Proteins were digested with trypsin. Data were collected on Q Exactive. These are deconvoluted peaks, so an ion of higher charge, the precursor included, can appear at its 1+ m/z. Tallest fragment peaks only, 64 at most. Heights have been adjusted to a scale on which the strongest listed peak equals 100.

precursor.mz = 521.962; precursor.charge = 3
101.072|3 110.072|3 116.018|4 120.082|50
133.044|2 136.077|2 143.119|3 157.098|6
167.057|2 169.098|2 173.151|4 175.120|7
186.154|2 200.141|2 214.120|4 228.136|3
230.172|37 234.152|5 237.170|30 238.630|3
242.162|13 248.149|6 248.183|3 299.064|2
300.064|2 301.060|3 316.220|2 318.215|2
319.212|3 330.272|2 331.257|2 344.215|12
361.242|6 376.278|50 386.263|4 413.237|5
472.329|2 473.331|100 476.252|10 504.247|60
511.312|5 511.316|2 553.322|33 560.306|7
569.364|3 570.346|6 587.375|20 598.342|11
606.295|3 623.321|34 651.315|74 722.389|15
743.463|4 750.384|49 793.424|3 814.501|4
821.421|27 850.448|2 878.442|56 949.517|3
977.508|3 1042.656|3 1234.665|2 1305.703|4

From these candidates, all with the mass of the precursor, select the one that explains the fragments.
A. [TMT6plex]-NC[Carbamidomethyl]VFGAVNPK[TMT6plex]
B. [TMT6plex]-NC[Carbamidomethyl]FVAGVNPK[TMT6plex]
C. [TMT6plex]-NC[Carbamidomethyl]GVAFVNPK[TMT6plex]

[TMT6plex]-NC[Carbamidomethyl]FVAGVNPK[TMT6plex], candidate B. Count of matched b and y ions: 10 for A, 13 for B and 8 for C.

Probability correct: 99%
Peak labels: F immonium 120.082, C(cam) immonium 133.044, int. GV 157.098, int. VN 214.120, int. VAG 228.136, cleaved tag 230.172, y2 2+ 237.170, a1 316.220, b1 344.215, y1 376.278, y2 473.331, a2 476.252, b2 504.247, y3-H2O 569.364, y3-NH3 570.346, y3 587.375, a3 623.321, b3 651.315, a4 722.389, y5 743.463, b4 750.384, a5 793.424, y6 814.501, b5 821.421, a6 850.448, b6 878.442, a7 949.517, b7 977.508